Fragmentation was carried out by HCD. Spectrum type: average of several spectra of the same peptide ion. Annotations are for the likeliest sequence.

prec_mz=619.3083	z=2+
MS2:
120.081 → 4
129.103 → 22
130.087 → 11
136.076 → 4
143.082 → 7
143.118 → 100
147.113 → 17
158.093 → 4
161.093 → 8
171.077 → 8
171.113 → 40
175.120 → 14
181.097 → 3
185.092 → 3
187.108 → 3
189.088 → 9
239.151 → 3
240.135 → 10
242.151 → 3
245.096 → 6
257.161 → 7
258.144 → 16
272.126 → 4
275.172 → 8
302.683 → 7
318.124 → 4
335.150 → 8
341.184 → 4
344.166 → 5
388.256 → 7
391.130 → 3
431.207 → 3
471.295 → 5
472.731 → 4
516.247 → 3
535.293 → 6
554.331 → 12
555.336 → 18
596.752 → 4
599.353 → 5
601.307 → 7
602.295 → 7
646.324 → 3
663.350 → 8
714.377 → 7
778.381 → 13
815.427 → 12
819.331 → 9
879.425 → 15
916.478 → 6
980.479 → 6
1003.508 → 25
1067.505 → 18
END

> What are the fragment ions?
143.118 = a2, 171.113 = b2, 1003.508 = y9-CH4SO, 129.103 = y1-H2O, 1067.505 = y9, 147.113 = y1, 258.144 = b3, 879.425 = y7, 778.381 = y6, 815.427 = y7-CH4SO, 130.087 = y1-NH3, 240.135 = b3-H2O, 189.088 = internal-ST, 171.077 = internal-ST-H2O, 161.093 = internal-ST-CO, 275.172 = y2, 663.350 = y5, 388.256 = y3, 714.377 = y6-CH4SO, 257.161 = y2-H2O, 535.293 = y4, 980.479 = y8, 916.478 = y8-CH4SO, 471.295 = y4-CH4SO, 599.353 = y5-CH4SO, 318.124 = internal-TTD, 341.184 = b4-H2O, 646.324 = y5-NH3, 431.207 = y7-H2O++, 242.151 = internal-LQ, 391.130 = internal-DQM(+15.99), 187.108 = internal-VS

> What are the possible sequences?
#1 AVSTTDQM(+15.99)LQK: 99%